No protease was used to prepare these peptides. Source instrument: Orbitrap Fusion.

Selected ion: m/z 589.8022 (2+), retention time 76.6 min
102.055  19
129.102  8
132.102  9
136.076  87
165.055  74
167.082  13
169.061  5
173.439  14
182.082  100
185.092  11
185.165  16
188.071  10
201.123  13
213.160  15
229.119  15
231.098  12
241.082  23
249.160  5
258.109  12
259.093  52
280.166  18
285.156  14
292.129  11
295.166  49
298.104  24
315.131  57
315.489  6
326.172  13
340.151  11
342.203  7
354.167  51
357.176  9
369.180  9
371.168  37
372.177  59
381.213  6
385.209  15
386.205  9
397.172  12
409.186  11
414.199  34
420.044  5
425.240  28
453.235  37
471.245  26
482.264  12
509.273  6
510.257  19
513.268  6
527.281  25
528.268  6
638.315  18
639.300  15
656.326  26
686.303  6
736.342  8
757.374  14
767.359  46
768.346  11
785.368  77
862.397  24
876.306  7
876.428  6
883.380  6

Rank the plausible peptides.
EELVGQEVLY
Chance of being right: 99%

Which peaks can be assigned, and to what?
a1 102.055, imm. Y 136.076, y1 182.082, int. LV-CO 185.165, int. EV-CO 201.123, int. LV 213.160, int. EV 229.119, a2 231.098, b2-H2O 241.082, int. QE 258.109, b2 259.093, int. VGQ 285.156, y2 295.166, int. GQE 315.131, int. ELV 342.203, b3-H2O 354.167, int. QEV 357.176, b3 372.177, int. VGQE 414.199, b4-H2O 453.235, b4 471.245, b5-H2O 510.257, b5 528.268, b6-H2O 638.315, b6-NH3 639.300, b6 656.326, a7 757.374, b7-H2O 767.359, b7-NH3 768.346, b7 785.368

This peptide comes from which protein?
Phospholipase A and acyltransferase 3 (PLAAT3, P53816), residues 97 to 106.

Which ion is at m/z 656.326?
The ion at m/z 656.326 is b6, corresponding to the first 6 residues (EELVGQ), charge 1+.

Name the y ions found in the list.
y1 and y2.

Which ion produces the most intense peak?
m/z 182.082 = y1; the last residue (Y), charge 1+.